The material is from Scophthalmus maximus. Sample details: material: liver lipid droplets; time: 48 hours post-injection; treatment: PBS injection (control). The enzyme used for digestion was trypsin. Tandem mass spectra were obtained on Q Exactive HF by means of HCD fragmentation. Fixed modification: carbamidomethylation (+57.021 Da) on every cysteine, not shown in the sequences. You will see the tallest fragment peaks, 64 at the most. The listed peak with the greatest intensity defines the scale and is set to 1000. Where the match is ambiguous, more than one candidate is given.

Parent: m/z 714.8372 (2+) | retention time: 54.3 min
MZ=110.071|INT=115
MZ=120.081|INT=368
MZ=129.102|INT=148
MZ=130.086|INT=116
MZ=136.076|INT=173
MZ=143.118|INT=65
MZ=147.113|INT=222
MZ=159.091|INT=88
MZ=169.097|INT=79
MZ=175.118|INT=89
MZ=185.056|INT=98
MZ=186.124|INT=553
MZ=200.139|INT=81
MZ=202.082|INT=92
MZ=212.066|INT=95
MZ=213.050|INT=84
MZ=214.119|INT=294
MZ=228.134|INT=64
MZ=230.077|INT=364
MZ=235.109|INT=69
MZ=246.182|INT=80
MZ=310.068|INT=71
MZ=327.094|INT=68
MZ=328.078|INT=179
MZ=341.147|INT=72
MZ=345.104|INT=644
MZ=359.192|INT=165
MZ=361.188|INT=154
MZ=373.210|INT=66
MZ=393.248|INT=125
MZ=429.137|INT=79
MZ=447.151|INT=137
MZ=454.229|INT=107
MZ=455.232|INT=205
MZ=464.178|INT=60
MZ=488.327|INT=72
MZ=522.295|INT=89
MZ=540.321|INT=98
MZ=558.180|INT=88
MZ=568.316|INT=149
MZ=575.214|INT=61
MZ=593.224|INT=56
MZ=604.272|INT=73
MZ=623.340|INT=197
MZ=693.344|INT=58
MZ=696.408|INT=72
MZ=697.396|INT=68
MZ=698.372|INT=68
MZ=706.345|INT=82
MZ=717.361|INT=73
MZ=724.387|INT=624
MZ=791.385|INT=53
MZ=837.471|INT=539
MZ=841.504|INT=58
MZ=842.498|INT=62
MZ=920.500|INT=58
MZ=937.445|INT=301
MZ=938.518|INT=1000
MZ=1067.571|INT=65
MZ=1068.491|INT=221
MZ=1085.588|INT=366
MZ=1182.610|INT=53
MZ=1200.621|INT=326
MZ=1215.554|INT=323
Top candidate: NVFMGYLNMPDK (99%)
Formula: C64H97N15O18S2
Theoretical neutral mass: 1427.6577 Da
Precursor error: +1.5 ppm
Bonds covered: 7 of 11
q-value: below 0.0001
Precursor neutral mass: 1427.660 Da
Residues whose order the peaks leave open: N1-V2, G5-Y6, N8-M9, P10-D11
Fragment ions:
186.12 a(2)
120.08 immonium F
1215.55 y(10)
937.45 y(8)
214.12 b(2)
147.11 y(1)
1068.49 y(9)
136.08 immonium Y
359.19 y(3)
361.19 b(3)
129.10 y(1)-18
130.09 y(1)-17
604.27 y(5)
717.36 y(6)
Likely interfering peptide: DNDFTLTTEFVK, charge 2, m/z 715.34; its peaks: b(2) 230.08, y(2) 246.18, b(3) 345.10, y(3) 393.25, y(4) 522.30, b(5) 593.22, y(5) 623.34, y(6) 724.39, y(7) 837.47, y(8) 938.52, y(9) 1085.59, y(10) 1200.62